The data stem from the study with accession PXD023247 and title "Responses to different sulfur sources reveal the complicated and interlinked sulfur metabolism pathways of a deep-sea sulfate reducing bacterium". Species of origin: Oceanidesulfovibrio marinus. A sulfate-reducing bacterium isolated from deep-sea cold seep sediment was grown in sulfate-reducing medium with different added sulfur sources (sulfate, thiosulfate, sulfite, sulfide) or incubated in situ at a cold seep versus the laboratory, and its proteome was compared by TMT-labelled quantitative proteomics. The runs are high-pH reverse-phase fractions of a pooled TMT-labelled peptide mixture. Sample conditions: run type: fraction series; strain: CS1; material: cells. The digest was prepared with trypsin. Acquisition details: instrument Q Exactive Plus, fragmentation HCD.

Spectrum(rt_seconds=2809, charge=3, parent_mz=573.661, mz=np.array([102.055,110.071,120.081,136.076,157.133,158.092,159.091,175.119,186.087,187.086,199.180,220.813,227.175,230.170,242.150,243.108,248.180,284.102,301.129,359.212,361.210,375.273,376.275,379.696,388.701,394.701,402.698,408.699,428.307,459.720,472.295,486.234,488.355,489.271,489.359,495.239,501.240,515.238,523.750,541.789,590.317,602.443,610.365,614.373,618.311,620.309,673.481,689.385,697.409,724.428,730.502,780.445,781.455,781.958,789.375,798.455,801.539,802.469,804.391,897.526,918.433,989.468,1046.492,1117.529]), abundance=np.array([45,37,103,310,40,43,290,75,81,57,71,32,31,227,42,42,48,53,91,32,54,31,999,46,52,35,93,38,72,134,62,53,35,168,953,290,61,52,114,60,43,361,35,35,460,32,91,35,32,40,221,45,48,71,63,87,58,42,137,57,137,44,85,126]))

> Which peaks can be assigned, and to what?
Imm-E 102.055, int NA-CO 158.092, Imm-W 159.091, int NA 186.087, int LL-CO 199.180, int LL 227.175, whole tag 230.170, int GAL 242.150, int NAG 243.108, int WN 301.129, b1 361.210, y1 376.275, b2 489.271, y2 489.359, a3 590.317, y3 602.443, b3 618.311, y4 673.481, y5 730.502, y6 801.539, b4 804.391, b5 918.433, b6 989.468, b7 1046.492, b8 1117.529

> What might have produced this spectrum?
(+229.16)-MQEWNAGALLK(+229.16)
Confidence: very strong, 99%
Runners-up: none close

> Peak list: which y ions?
y1, y2, y3, y4, y5 and y6.

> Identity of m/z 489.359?
The annotation at m/z 489.359 is y2, which stands for the last 2 residues (LK), charge 1+.

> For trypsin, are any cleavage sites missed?
Zero.